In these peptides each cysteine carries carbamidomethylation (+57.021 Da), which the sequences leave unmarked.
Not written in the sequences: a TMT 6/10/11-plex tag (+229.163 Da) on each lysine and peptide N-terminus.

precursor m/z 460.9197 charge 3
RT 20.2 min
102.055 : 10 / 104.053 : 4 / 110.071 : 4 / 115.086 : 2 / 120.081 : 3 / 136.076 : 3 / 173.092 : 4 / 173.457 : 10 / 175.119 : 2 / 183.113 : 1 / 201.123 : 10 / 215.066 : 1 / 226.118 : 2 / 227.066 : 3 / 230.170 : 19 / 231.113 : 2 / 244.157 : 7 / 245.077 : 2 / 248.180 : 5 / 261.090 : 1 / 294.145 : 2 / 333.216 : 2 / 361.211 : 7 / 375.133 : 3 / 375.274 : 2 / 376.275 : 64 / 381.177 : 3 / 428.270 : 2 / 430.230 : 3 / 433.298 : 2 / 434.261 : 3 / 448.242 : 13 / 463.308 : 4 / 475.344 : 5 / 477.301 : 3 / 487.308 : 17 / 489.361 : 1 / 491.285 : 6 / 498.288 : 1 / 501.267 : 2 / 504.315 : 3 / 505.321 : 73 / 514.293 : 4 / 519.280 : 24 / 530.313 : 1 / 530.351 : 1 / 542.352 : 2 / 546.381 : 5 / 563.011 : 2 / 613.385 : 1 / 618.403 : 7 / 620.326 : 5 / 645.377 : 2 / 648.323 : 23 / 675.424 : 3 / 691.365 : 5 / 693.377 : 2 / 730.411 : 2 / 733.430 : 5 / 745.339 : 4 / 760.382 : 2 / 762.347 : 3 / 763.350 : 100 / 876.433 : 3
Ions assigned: {"y1 +K": 376.275, "y2 +E": 505.321, "y3 +I": 618.403, "y4 +D": 733.430, "b1 +M": 361.211, "b2 +S": 448.242, "b3 +A": 519.280, "b4 +E": 648.323, "b5 +D": 763.350, "b6 +I": 876.433, "y2-H2O": 487.308, "y2-H2O 2+": 244.157, "b2-H2O": 430.230, "b3-H2O": 501.267, "b5-H2O": 745.339, "a1": 333.216, "a3": 491.285, "a4": 620.326, "ED-H2O internal": 227.066, "ED internal": 245.077, "Imm-E": 102.055, "Imm-M": 104.053, "whole tag": 230.170}
Top candidate: MSAEDIEK
Certainty: firm
Modifications: only the fixed ones | Molecular formula: C53[13C]8H103N11[15N]2O20S | Precursor mass error: +0.0 ppm | Intensity explained: 77% | Cleavages seen: 7 of 7 | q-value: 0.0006 | Observed mass: 1379.737 Da | Order taken from the database: none

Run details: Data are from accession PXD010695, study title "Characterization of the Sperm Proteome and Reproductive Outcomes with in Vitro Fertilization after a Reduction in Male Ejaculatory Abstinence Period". The sample was prepared from Homo sapiens. Experimental condition: material: sperm from semen; clinical group: normal. Proteins were cut into peptides with trypsin. The mass spectrometer used was Orbitrap Fusion, with HCD as the fragmentation method.